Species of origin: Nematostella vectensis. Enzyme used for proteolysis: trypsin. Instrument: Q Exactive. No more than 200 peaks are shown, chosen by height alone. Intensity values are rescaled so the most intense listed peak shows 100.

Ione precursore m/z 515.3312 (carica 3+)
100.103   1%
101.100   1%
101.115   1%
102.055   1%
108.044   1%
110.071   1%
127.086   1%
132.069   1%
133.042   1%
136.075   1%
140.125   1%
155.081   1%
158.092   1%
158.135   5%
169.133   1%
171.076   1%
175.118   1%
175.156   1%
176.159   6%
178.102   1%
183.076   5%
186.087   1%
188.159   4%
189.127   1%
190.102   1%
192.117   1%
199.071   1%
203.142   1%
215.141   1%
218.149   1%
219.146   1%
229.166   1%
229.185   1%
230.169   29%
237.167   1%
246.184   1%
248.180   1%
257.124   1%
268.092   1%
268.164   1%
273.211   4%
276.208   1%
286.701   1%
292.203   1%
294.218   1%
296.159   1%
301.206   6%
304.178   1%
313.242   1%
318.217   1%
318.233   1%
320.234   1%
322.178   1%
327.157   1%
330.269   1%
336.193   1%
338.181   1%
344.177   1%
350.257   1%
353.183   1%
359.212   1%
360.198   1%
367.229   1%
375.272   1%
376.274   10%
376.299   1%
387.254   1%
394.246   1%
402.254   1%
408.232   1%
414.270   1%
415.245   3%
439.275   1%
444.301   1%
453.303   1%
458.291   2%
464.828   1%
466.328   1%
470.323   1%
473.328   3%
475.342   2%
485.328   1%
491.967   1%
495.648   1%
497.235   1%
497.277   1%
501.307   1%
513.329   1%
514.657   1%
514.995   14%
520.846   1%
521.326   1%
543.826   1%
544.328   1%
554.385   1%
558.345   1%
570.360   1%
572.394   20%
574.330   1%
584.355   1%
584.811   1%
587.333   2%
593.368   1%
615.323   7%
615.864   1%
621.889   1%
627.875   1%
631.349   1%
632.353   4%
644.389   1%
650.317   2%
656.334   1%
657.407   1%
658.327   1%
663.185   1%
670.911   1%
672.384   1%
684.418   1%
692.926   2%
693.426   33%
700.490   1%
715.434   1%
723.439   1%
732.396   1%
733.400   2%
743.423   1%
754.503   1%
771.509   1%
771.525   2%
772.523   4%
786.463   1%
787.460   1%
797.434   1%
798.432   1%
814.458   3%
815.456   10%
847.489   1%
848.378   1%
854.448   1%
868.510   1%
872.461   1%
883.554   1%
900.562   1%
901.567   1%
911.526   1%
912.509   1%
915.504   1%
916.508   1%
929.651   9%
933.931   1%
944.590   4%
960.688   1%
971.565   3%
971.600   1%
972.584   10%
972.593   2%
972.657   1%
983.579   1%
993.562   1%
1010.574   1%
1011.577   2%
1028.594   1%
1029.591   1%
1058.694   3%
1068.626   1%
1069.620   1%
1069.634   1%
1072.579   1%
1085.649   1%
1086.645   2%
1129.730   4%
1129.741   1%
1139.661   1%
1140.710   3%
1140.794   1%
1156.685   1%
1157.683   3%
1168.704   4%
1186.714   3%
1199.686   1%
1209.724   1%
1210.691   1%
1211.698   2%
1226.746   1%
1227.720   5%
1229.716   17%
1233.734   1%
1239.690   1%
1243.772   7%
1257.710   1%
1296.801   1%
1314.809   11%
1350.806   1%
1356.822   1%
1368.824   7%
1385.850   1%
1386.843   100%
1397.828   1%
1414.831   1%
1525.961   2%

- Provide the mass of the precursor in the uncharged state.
  First m/z − 1.00728, then × 3: 1542.972 Da.

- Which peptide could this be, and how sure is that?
  (tmt)-ANAEK(tmt)PVK(tmt)
Confidence: 99%
Other contenders: none close

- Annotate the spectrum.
  102.055,imm. E
230.169,cleaved tag
273.211,a1
286.701,y3^2
301.206,b1
376.274,y1
387.254,a2
415.245,b2
458.291,a3
475.342,y2
520.846,y5-H2O^2
554.385,y3-H2O
558.345,int. AEK(tmt)
572.394,y3
584.355,int. EK(tmt)P
587.333,a4
615.323,b4
672.384,int. NAEK(tmt)
929.651,y4
944.590,a5
972.584,b5
1058.694,y5
1069.634,b6
1129.730,y6
1140.710,a7
1168.704,b7
1226.746,y7-NH3
1243.772,y7

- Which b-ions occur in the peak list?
  b1, b2, b4, b5, b6 and b7.

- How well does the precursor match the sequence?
  The error is +1.0 ppm relative to the theoretical m/z of 515.3307.